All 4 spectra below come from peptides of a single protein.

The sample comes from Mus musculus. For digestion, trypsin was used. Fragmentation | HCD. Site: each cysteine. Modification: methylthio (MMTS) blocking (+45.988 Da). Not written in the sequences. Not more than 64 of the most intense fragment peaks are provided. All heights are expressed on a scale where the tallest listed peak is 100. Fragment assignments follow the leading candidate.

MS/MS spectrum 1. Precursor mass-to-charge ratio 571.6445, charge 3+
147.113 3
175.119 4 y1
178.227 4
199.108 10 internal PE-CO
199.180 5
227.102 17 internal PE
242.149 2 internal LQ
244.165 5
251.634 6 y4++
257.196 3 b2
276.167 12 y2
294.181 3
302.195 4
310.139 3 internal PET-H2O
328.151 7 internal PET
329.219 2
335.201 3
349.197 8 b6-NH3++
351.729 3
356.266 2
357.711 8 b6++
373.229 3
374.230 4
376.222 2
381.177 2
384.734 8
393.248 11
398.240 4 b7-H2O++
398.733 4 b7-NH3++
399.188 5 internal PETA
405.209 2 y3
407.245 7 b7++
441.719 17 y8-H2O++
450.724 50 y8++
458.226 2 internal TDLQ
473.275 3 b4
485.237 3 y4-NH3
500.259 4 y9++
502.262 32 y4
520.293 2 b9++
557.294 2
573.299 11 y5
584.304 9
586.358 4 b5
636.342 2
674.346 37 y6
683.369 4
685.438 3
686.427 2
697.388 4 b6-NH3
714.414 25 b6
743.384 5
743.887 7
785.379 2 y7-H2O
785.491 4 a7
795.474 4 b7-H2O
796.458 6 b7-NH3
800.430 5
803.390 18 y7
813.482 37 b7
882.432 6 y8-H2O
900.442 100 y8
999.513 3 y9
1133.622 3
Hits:
  KKTDLQVPETAPETR - near certain

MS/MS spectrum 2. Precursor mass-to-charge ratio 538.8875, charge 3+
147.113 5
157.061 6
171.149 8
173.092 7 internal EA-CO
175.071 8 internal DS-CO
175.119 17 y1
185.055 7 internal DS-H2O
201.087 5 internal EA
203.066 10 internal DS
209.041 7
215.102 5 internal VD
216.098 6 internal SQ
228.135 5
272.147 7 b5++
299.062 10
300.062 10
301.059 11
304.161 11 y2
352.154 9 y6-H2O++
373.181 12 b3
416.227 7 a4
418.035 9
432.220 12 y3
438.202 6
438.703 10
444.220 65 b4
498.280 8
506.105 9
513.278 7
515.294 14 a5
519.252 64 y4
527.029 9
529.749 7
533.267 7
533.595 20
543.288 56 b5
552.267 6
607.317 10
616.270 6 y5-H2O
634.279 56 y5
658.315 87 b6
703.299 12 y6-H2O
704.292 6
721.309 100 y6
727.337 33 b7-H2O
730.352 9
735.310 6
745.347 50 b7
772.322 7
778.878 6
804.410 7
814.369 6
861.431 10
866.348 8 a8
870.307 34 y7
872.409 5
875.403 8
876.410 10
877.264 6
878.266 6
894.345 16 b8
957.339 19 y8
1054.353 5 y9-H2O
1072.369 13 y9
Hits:
  RSEAVDSCSDSQER - near certain

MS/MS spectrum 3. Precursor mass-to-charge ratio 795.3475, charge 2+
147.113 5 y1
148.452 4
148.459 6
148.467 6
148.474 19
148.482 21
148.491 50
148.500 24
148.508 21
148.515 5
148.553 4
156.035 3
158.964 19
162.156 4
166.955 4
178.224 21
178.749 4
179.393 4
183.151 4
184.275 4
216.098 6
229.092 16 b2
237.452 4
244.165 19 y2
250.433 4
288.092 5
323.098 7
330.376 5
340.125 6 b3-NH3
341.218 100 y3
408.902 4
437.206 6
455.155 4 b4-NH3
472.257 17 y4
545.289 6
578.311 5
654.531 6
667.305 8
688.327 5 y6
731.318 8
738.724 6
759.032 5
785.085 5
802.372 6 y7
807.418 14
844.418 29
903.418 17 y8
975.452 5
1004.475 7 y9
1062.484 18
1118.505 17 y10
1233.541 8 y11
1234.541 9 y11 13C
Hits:
  NNQDNTTNTDMPPK - near certain

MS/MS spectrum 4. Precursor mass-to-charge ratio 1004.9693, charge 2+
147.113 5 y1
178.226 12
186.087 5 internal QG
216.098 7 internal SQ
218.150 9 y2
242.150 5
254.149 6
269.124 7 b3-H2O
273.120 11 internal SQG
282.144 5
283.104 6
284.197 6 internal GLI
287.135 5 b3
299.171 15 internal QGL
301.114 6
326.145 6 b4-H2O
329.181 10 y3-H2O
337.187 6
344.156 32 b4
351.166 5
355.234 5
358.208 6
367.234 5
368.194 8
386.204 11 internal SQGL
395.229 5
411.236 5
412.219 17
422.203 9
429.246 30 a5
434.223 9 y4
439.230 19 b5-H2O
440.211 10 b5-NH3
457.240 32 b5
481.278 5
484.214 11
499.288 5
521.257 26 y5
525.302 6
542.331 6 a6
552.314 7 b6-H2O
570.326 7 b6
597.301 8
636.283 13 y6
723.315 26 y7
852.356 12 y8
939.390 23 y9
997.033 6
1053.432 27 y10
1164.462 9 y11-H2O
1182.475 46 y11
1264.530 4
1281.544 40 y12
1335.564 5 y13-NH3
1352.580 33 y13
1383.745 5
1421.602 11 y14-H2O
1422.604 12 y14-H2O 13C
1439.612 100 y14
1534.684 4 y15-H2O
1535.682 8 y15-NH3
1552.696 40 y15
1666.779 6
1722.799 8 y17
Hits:
  ASQGLISAVENSESDSSEAK - near certain

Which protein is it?
Telomere-associated protein RIF1 (Rif1, Q6PR54).